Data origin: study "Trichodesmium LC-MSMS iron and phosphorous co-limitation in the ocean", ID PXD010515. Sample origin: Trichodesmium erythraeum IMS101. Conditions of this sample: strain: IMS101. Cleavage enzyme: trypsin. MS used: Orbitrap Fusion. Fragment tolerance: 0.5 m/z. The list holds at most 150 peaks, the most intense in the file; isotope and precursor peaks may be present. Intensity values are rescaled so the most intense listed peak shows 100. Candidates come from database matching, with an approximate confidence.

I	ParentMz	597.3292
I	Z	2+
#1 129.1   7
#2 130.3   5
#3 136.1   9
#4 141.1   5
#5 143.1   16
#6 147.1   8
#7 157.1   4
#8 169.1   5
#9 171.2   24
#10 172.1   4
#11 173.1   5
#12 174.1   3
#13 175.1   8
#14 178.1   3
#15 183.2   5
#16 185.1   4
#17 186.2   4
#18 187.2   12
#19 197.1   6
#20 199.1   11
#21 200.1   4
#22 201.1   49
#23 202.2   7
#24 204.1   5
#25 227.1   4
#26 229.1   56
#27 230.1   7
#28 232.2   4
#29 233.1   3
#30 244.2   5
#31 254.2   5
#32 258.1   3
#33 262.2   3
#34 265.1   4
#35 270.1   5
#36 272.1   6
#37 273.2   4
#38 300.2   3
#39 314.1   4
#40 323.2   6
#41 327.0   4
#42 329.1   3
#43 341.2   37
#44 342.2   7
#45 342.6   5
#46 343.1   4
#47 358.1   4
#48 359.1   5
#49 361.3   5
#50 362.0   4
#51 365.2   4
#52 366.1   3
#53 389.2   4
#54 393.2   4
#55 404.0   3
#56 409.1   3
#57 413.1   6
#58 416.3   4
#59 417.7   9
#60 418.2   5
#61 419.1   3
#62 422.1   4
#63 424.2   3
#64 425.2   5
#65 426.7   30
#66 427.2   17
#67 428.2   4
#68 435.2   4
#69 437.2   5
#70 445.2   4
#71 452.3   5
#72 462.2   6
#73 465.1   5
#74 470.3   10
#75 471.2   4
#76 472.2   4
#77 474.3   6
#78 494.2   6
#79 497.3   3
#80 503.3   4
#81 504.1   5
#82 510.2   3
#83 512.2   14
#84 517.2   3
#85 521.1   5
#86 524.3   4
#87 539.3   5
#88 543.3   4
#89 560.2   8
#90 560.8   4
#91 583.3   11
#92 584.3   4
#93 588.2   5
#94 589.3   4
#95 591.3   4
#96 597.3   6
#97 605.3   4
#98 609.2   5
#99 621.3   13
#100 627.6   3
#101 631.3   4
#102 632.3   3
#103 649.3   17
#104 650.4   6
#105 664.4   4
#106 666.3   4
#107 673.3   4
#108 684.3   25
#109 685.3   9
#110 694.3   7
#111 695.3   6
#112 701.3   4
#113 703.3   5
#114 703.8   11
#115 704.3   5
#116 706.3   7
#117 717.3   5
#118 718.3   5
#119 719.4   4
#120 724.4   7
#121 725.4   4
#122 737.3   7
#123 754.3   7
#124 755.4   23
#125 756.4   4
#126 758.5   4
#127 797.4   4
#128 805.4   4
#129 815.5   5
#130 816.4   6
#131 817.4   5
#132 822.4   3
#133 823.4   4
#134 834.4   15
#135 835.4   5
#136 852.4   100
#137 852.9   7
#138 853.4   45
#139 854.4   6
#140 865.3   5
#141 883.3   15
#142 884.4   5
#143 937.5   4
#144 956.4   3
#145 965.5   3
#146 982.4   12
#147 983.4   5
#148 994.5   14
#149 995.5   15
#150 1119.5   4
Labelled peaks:
- 147.1: y1 +K
- 204.1: y2 +G
- 341.2: y3 +H
- 470.3: y4 +E
- 583.3: y5 +L
- 684.3: y6 +T
- 755.4: y7 +A
- 852.4: y8 +P
- 426.7: y8^2+
- 965.5: y9 +I
- 229.1: b2 +DL
- 724.4: b7
- 129.1: y1-H2O
- 187.2: y2-NH3
- 323.2: y3-H2O
- 737.3: y7-H2O
- 834.4: y8-H2O
- 417.7: y8-H2O^2+
- 201.1: a2
- 471.2: y4 13C
- 584.3: y5 13C
- 685.3: y6 13C
- 725.4: b7 13C
- 756.4: y7 13C
Assignment: DLIPATLEHGK
Certainty: 0.99
Modifications: none | Molecular formula: C53H88N14O17 | Precursor error: -1.1 ppm | Backbone bonds with an ion: 9 of 10 | Taxon: Trichodesmium erythraeum | Measured neutral mass: 1192.644 Da | Residues the ladder does not order: D1-L2